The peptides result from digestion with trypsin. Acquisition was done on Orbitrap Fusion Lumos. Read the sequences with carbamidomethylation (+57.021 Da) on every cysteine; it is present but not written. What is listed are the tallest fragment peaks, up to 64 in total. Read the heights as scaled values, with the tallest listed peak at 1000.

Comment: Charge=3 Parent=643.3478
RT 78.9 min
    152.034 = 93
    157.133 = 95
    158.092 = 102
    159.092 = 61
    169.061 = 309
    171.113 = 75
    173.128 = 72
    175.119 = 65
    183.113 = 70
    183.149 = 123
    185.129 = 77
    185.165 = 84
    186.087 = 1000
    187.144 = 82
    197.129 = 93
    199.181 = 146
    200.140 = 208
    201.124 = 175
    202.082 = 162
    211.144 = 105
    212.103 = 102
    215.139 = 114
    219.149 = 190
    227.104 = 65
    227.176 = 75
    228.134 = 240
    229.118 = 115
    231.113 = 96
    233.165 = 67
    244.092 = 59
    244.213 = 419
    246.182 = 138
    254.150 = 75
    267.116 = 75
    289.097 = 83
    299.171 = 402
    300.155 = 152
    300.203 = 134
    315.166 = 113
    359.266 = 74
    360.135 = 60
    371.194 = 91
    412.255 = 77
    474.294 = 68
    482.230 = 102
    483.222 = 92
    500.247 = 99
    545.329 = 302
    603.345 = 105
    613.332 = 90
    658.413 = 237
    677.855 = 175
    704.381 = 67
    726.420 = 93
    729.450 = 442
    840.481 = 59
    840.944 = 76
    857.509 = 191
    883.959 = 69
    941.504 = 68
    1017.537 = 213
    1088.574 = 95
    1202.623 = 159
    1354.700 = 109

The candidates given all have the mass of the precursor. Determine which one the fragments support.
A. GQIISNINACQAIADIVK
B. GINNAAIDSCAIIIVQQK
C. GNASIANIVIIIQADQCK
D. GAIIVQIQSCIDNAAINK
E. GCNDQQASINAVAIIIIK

Choice A (GQIISNINACQAIADIVK).

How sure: high
What each peak is:
  246.182 y2+
  359.266 y3+
  474.294 y4+
  545.329 y5+
  658.413 y6+
  729.450 y7+
  857.509 y8+
  1017.537 y9+
  1088.574 y10+
  1202.623 y11+
  186.087 b2+
  299.171 b3+
  412.255 b4+
  613.332 b6+
  726.420 b7+
  840.481 y8-NH3+
  169.061 b2-NH3+
  158.092 a2+
  157.133 AI-CO internal
  173.128 IS-CO internal
  183.113 IS-H2O internal
  185.129 AI internal
  199.181 II-CO internal
  200.140 NI-CO internal
  201.124 IS internal
  202.082 SN internal
  227.176 II internal
  228.134 NI internal
  229.118 DI internal
  289.097 CQ internal
  300.155 IAD internal
  315.166 ISN internal
  360.135 ACQ internal
  371.194 AIAD internal